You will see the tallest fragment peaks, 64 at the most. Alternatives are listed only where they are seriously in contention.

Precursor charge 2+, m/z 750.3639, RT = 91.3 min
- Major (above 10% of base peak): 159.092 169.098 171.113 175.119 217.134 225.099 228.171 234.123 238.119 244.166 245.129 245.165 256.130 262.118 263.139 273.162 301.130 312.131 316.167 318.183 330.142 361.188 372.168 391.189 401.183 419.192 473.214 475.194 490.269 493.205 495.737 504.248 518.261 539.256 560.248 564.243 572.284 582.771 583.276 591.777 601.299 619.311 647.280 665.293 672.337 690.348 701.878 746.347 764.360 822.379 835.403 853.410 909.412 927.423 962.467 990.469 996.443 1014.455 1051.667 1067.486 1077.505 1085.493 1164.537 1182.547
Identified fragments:
| m/z | ion |
|---|---|
| 330.142 | y3 +HSS |
| 493.205 | y4 +Y |
| 564.243 | y5 +A |
| 665.293 | y6 +T |
| 764.360 | y7 +V |
| 927.423 | y8 +Y |
| 1014.455 | y9 +S |
| 1085.493 | y10 +A |
| 1182.547 | y11 +P |
| 591.777 | y11++ |
| 171.113 | b2 +GL |
| 318.183 | b3 +F |
| 312.131 | y3-H2O |
| 475.194 | y4-H2O |
| 647.280 | y6-H2O |
| 746.347 | y7-H2O |
| 909.412 | y8-H2O |
| 996.443 | y9-H2O |
| 1067.486 | y10-H2O |
| 1164.537 | y11-H2O |
| 582.771 | y11-H2O++ |
| 169.098 | PA internal |
| 217.134 | FP-CO internal |
| 225.099 | HS internal |
| 238.119 | PAS-H2O internal |
| 245.129 | FP internal |
| 256.130 | PAS internal |
| 263.139 | YV internal |
| 301.130 | YH internal |
| 316.167 | FPA internal |
| 372.168 | AYH internal |
| 419.192 | PASY internal |
| 473.214 | TAYH internal |
| 518.261 | PASYV internal |
| 619.311 | PASYVT internal |
| 583.276 | y11-H2O++ iso1 |
Best hit: GLFPASYVTAYHSS
Certainty: 0.99
Modified residues: none | Molecular formula: C70H98N16O21 | Share of listed intensity explained: 71% | Bonds covered: 10 of 13 | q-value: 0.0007 | From protein: DRK (DRK, F2XHI6) | Organism: Bombyx mori

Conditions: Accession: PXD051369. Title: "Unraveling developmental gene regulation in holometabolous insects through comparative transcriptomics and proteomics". The sample under study is from Bombyx mori. For digestion, trypsin was used. The instrument was Orbitrap Exploris 480, and the fragmentation method was HCD.